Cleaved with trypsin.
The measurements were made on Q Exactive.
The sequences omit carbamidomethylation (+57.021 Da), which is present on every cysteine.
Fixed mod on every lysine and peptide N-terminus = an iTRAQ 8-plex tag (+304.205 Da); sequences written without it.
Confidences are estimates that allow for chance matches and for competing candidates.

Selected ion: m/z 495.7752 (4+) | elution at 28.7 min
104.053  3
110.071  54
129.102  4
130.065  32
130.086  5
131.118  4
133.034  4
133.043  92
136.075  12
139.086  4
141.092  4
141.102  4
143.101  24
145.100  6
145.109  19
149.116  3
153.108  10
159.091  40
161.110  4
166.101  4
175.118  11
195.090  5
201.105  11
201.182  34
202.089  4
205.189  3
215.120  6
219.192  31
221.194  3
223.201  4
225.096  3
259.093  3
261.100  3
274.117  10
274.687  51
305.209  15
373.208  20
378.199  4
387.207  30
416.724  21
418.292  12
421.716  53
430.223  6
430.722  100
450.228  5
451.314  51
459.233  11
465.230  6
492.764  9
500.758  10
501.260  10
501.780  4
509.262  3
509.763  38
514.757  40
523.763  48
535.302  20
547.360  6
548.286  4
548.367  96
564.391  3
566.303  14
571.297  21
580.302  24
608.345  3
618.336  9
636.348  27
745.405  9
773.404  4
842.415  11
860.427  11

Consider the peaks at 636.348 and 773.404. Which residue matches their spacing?
The distance between the peaks is 137.056, which fits the residue mass of histidine (H), 137.059.

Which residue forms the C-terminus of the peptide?
The residue is lysine (K).

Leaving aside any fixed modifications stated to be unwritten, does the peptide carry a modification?
Nope.

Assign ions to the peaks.
y1: 451.314
y2: 548.367
y2^2+: 274.687
b2: 535.302
b3: 636.348
b4: 773.404
b4^2+: 387.207
b5: 860.427
b5^2+: 430.722
b6^2+: 523.763
b7^2+: 580.302
b3-H2O: 618.336
b4-H2O^2+: 378.199
b5-H2O: 842.415
b5-H2O^2+: 421.716
b6-H2O^2+: 514.757
b7-H2O^2+: 571.297
a3: 608.345
a4: 745.405
internal HS: 225.096
internal SW: 274.117
imm H: 110.071
imm C(cam): 133.043
imm W: 159.091
cleaved tag: 305.209

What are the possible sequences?
TETHSWLLCPK (prob. 0.99)